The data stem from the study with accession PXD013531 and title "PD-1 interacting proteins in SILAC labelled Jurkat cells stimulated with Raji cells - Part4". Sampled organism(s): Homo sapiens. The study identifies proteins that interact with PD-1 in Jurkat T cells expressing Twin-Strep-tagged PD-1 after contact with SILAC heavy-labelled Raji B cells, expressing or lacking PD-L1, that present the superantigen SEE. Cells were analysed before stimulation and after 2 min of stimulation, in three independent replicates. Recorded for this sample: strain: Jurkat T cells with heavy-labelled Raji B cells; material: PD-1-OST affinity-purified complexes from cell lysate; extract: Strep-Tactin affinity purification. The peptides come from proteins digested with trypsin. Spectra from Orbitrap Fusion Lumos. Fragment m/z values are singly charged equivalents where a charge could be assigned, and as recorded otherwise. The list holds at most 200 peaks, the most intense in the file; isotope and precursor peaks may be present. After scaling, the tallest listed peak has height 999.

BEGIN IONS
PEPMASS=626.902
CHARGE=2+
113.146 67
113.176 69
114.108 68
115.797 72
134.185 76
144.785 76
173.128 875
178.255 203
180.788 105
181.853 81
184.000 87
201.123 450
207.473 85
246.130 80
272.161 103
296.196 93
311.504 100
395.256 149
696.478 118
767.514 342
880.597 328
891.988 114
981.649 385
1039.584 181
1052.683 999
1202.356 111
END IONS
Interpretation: SIATLAITTLLK[Label:13C(6)15N(2)]
ID confidence: 90%
Calculated mass: 1251.7893 Da | Intensity explained: 66% | Bonds covered: 5 of 11 | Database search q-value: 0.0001 | Precursor neutral mass: 1251.789 Da
Peak assignments: 696.478 [y6]; 767.514 [y7]; 880.597 [y8]; 981.649 [y9]; 1052.683 [y10]; 201.123 [b2]; 272.161 [b3]; 173.128 [a2]